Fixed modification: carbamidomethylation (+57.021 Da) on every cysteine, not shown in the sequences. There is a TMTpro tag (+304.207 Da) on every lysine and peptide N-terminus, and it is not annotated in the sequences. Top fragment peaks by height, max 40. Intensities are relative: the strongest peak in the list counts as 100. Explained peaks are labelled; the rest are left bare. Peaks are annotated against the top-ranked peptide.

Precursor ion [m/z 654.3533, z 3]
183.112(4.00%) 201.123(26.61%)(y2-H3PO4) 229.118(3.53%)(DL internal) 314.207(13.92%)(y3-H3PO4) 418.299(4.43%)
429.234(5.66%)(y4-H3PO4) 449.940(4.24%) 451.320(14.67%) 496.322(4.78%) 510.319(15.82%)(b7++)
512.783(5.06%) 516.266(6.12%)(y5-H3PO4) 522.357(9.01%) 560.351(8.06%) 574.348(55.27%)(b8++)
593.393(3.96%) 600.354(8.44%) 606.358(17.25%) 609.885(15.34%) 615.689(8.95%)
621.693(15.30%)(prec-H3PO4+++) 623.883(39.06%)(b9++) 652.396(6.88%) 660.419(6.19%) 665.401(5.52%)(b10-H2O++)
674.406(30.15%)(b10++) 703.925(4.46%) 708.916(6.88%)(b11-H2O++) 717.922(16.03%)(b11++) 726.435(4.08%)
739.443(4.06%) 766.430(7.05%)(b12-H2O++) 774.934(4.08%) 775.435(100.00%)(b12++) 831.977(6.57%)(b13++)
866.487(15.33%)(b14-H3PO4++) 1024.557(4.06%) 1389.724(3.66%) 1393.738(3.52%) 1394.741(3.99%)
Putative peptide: RPPGPPLQVTSDLS(ph)L (confidence 0.98)
Modified residues: phosphorylation on S14
Intensity explained: 71%
Backbone bonds with an ion: 7 of 14
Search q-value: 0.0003
Species: Homo sapiens
Observed mass: 1960.038 Da
Order not shown by the fragments: R1-L7, S14-L15

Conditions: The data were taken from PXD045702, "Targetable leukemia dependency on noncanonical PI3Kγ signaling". This sample is of Homo sapiens origin. Urea lysis, reduction/alkylation, LysC/trypsin digestion, TMTpro-18plex labelling, Fe-NTA phosphopeptide enrichment (mini-phos), StageTip desalting; nanoLC on Accucore C18 column, Orbitrap Fusion Lumos with FAIMSpro, high-resolution MS2. Conditions of this sample: extract: phosphopeptide enrichment (Fe-NTA). The digest was prepared with trypsin. The instrument in this experiment was Orbitrap Fusion Lumos; ions were fragmented by HCD.